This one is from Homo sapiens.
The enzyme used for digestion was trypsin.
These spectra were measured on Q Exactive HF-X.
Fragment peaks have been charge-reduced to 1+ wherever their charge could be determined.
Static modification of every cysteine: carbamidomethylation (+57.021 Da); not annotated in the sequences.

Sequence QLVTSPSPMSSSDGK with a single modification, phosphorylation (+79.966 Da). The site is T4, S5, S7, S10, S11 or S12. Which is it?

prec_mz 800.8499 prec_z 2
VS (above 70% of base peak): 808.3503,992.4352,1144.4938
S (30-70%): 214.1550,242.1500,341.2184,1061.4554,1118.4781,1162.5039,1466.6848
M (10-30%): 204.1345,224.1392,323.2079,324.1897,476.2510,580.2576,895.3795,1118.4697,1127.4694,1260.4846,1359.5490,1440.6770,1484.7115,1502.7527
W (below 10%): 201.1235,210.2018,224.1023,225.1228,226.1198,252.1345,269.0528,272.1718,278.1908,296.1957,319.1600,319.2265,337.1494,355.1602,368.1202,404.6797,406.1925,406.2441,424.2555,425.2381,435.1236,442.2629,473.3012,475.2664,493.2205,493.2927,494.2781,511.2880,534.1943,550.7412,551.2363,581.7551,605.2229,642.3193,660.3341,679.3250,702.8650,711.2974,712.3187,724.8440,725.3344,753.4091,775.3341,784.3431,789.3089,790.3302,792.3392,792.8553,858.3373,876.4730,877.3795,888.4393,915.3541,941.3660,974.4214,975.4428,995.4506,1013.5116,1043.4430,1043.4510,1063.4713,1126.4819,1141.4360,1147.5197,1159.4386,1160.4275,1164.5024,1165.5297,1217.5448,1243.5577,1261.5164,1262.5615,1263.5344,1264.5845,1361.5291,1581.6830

QLVTS[Phospho]PSPMSSSDGK, modified at S5. Supporting ion data: b4 at 442.2629 and y11 at 1159.4386. Fit: S5, not T4. The fragment evidence, y9 at 895.3795 and y10 at 992.4352, agrees with S5 but not with S7. There is a fit between y6 at 580.2576, y8 at 808.3503 and y10 at 992.4352 and S5, and none between y6 at 580.2576, y8 at 808.3503 and y10 at 992.4352 and S10.

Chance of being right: 99%
Peak assignments: 201.1235 -> int VT, 204.1345 -> y2, 214.1550 -> a2, 224.1392 -> b2-18, 225.1228 -> b2-17, 242.1500 -> b2, 269.0528 -> int TS[Phospho], 319.1600 -> y3, 323.2079 -> b3-18, 324.1897 -> b3-17, 341.2184 -> b3, 368.1202 -> int VTS[Phospho], 404.6797 -> y8(2+), 406.1925 -> y4, 424.2555 -> b4-18, 425.2381 -> b4-17, 442.2629 -> b4, 493.2205 -> y5, 511.2880 -> b5-98, 580.2576 -> y6, 581.7551 -> y12-98(2+), 605.2229 -> int PMSSSD, 711.2974 -> y7, 775.3341 -> b7-18, 792.3392 -> precursor-17(2+), 808.3503 -> y8, 877.3795 -> y9-18, 895.3795 -> y9, 974.4214 -> y10-18, 992.4352 -> y10, 1061.4554 -> y11-98, 1159.4386 -> y11, 1162.5039 -> y12-98, 1260.4846 -> y12, 1359.5490 -> y13